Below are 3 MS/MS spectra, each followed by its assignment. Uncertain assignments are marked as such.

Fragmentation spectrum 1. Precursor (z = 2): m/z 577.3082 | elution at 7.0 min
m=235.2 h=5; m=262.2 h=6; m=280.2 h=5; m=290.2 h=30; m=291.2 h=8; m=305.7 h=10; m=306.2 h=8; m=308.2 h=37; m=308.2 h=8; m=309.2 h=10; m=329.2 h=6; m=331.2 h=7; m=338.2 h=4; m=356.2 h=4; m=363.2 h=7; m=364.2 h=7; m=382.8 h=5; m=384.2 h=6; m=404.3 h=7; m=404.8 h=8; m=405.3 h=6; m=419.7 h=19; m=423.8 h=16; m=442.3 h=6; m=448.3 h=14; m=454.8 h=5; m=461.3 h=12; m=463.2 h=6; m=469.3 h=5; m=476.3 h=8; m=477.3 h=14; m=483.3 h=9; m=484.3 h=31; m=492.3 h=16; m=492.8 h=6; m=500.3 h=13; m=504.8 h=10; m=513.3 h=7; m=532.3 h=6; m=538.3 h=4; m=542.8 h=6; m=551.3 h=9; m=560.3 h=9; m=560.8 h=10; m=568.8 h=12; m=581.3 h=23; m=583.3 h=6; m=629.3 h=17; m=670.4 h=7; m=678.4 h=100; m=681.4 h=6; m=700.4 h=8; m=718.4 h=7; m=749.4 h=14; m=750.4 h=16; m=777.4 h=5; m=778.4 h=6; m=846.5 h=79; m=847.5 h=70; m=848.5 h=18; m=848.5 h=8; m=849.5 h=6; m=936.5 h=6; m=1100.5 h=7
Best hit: GLHPAPPHEAK
Conf.: 0.99
Error: -1.9 ppm; Matched intensity: 47%; Backbone bonds with an ion: 7 of 10; Neutral mass: 1152.602 Da
Identified fragments: [(678.4, "y6"), (846.5, "y8"), (308.2, "b3"), (484.3, "y4"), (290.2, "b3-H2O"), (581.3, "y5"), (423.8, "y8++"), (492.3, "y9++"), (448.3, "a5"), (749.4, "y7"), (483.3, "y9-H2O++"), (476.3, "b5"), (670.4, "b7"), (936.5, "b9"), (329.2, "y3-H2O"), (405.3, "b4"), (280.2, "a3")]

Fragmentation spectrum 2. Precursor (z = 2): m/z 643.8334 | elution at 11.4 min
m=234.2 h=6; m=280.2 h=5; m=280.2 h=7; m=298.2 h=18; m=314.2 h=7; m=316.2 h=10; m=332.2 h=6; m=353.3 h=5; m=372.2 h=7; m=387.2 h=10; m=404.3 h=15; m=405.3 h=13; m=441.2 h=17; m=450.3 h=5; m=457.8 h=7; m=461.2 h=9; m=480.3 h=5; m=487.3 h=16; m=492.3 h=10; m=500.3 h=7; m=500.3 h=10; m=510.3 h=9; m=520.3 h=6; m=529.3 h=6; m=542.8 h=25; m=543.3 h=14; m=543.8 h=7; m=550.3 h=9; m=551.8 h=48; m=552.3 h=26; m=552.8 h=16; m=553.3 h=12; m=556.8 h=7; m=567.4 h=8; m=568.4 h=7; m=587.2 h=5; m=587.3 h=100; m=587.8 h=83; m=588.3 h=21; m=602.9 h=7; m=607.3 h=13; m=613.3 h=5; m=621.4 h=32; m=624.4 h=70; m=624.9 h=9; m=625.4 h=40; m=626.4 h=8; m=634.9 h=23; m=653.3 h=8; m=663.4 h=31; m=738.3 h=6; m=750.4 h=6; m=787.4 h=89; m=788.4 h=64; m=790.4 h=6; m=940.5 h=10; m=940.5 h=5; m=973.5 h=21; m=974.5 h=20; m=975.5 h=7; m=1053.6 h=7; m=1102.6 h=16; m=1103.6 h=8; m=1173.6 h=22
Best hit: IAEK(+58.01)YGYGLSK
Conf.: 0.75
Neutral mass: 1285.652 Da
Identified fragments: [(587.3, "y10++"), (787.4, "y7"), (624.4, "y6"), (551.8, "y9++"), (663.4, "b5"), (542.8, "y9-H2O++"), (634.9, "prec-H2O++"), (1173.6, "y10"), (973.5, "y8"), (487.3, "y8++"), (1102.6, "y9"), (404.3, "y4"), (607.3, "y6-NH3"), (500.3, "b4"), (940.5, "b8"), (387.2, "y4-NH3"), (550.3, "y5-NH3"), (567.4, "y5"), (1103.6, "y9 isotope"), (1053.6, "b9"), (314.2, "b3"), (234.2, "y2"), (332.2, "b5++")]

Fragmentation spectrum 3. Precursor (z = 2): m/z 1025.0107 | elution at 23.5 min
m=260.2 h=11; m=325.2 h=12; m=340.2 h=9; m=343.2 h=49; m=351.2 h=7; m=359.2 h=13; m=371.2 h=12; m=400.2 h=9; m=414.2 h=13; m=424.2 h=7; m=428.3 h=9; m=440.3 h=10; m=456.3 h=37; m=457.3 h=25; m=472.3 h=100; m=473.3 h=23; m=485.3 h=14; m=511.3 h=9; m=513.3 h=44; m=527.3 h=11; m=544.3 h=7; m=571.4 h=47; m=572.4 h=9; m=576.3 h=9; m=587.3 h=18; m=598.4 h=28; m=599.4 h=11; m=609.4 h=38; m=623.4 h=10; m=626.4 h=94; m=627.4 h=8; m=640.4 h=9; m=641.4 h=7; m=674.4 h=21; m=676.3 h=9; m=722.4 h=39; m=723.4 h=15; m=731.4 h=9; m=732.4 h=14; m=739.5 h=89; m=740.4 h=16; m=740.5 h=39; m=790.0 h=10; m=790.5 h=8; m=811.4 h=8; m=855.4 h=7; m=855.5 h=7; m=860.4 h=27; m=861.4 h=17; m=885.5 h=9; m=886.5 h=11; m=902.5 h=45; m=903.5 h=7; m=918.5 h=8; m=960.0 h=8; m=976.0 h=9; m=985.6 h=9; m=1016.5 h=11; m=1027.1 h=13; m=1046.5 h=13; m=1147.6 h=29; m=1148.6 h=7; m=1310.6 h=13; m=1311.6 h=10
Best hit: VNELGLLYTWEGSDPDLK
Conf.: 0.99
Error: -1.7 ppm; Matched intensity: 69%; Backbone bonds with an ion: 14 of 17; Neutral mass: 2048.007 Da
Identified fragments: [(472.3, "y4"), (626.4, "b6"), (739.5, "b7"), (343.2, "b3"), (902.5, "b8"), (513.3, "b5"), (722.4, "b7-NH3"), (609.4, "b6-NH3"), (456.3, "b4"), (1147.6, "y10"), (598.4, "a6"), (860.4, "y8"), (473.3, "y4 isotope"), (674.4, "y6"), (587.3, "y5"), (861.4, "y8 isotope"), (740.4, "b7 isotope"), (723.4, "b7-NH3 isotope"), (485.3, "a5"), (1046.5, "y9"), (1310.6, "y11"), (325.2, "b3-H2O"), (260.2, "y2"), (1311.6, "y11 isotope"), (731.4, "y7"), (985.6, "b9-H2O"), (428.3, "a4"), (885.5, "b8-NH3"), (918.5, "y16++"), (627.4, "b6 isotope"), (1148.6, "y10 isotope"), (903.5, "b8 isotope")]

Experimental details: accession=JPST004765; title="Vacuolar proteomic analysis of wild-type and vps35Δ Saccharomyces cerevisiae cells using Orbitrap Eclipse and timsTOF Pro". The biological material was derived from Saccharomyces cerevisiae. Label-free proteomics of vacuoles isolated from wild-type and vps35Δ (retromer-deficient) Saccharomyces cerevisiae BY4741 cells harvested at stationary phase. The aim is to identify retromer cargoes that accumulate on vacuoles when retromer fails and that promote vacuolar membrane curvature linked to lipid droplet degradation. Sample conditions: strain: BY4741; material: isolated vacuoles; genotype: vps35 deletion; time: stationary phase. Proteins were digested with trypsin. Expect fragment mass errors of up to 0.5 m/z.